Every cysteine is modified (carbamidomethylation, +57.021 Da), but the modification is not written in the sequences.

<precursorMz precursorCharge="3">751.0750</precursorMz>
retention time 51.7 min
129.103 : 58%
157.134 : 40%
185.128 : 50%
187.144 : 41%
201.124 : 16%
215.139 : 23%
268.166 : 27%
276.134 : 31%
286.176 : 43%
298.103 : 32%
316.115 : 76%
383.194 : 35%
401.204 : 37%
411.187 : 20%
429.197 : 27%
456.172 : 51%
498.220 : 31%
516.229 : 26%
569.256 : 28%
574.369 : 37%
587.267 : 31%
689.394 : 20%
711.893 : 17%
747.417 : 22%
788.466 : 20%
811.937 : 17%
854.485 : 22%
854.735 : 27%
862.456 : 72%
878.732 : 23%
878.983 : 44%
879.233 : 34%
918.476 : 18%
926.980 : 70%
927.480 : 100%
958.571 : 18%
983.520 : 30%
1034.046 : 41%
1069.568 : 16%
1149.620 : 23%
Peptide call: LATLETEAAQHQAVVDGLTRK (prob. 99%)
Elemental formula: C96H163N29O33; Calculated monoisotopic mass: 2250.1968 Da; Share of listed intensity explained: 56%; Source protein: Protein phosphatase 1 regulatory subunit 21 (PPP1R21, Q6ZMI0); Location: 144-164; Measured neutral mass: 2250.203 Da; Order not shown by the fragments: A9-Q12, A13-V14, G17-K21
Assignments: y5 574.369; y6 689.394; y7 788.466; y9 958.571; y13²⁺ 711.893; y14²⁺ 747.417; y15²⁺ 811.937; y16²⁺ 862.456; y17²⁺ 926.980; y18²⁺ 983.520; y19²⁺ 1034.046; y20²⁺ 1069.568; b2 185.128; b3 286.176; y1-H2O 129.103; y17-NH3²⁺ 918.476; b3-H2O 268.166; a2 157.134; int TL-CO 187.144; int TL 215.139; y17²⁺ iso1 927.480

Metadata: Taxonomy: Homo sapiens. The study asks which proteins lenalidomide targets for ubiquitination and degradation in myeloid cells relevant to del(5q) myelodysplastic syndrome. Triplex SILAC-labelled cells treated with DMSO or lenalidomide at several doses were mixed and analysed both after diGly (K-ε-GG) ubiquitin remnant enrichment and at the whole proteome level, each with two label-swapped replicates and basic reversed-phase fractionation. Experimental condition: extract: whole proteome; method: triplex SILAC (light/medium/heavy), basic reversed-phase fractionation, Q Exactive; silac mix: light DMSO, medium lenalidomide 1 uM, heavy lenalidomide 10 uM; fraction: 07. Proteolysis was carried out with trypsin. The spectra were recorded with HCD fragmentation.